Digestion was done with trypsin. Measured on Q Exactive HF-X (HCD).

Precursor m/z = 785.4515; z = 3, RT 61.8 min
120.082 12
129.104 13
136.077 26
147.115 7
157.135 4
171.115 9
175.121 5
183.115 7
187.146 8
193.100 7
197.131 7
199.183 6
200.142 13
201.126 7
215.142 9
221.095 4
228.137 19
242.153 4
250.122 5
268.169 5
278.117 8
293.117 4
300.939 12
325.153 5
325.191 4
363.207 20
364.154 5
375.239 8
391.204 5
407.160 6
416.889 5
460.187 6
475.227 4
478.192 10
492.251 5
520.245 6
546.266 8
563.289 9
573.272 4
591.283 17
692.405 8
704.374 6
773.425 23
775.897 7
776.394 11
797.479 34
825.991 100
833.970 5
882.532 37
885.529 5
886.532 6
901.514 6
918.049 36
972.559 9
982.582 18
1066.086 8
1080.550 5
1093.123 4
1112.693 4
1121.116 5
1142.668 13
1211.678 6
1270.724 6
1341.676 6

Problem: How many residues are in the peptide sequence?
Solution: Length: 23 residues.

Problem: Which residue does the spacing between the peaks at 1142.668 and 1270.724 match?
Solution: The two peaks differ by 128.056; this matches glutamine (Q), residue mass 128.059.

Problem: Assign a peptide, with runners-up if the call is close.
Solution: LGGYEAIGPILQGLAKPVSDLSR
Estimated probability: 99%
Other possibilities: none

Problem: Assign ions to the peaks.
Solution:
immonium Y 136.08
b2 171.12
y1 175.12
internal LS-H2O 183.12
internal GY-CO 193.10
internal PV 197.13
a3 200.14
internal LS 201.13
internal GY 221.10
b3 228.14
internal LQ 242.15
internal IGP 268.17
internal GGY 278.12
internal YE 293.12
a4 363.21
internal YEA 364.15
y3 375.24
b4 391.20
internal GGYE 407.16
a5 492.25
b5 520.25
a6 563.29
b6-H2O 573.27
b6 591.28
y13++ 692.41
b7 704.37
y7 773.43
y15++ 797.48
y16++ 825.99
y17++ 882.53
y8 901.51
y18++ 918.05
y9 972.56
y19++ 982.58
y22++ 1121.12
y11 1142.67
y12 1270.72

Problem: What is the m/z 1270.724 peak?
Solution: m/z 1270.724 = y12; the last 12 residues (QGLAKPVSDLSR), charge 1+.

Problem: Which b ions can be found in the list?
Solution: b2, b3, b4, b5, b6 and b7.

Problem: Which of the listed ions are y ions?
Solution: y1, y3, y7, y8, y9, y11, y12, y13, y15, y16, y17, y18, y19 and y22.